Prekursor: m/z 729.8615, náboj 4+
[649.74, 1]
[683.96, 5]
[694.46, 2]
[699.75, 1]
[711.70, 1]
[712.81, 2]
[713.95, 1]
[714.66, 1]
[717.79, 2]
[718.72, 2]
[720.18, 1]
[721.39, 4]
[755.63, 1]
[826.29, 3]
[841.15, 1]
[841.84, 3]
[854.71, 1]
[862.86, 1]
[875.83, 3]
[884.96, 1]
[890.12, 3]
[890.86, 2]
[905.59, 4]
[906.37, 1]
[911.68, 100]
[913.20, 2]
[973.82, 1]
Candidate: GKPIYHFM[Oxidation]GTSTFSEYTVVHDVSVAK
Confidence: 60%
Competing matches: none of these [40%]
Ions assigned: no ion series assigned

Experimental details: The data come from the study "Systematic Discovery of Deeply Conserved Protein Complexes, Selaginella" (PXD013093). Sample source (organism): Selaginella moellendorffii. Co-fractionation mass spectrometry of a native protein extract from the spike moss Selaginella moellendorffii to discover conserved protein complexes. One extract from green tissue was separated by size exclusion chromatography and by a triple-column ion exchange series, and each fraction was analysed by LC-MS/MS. Experimental condition: run type: fraction series; material: green tissue; extract: native protein extract, size exclusion chromatography; fraction: SEC fraction 23. Cleavage enzyme: trypsin. Acquired on Orbitrap Fusion Lumos. The fragment scans are low resolution (about ±0.5 m/z).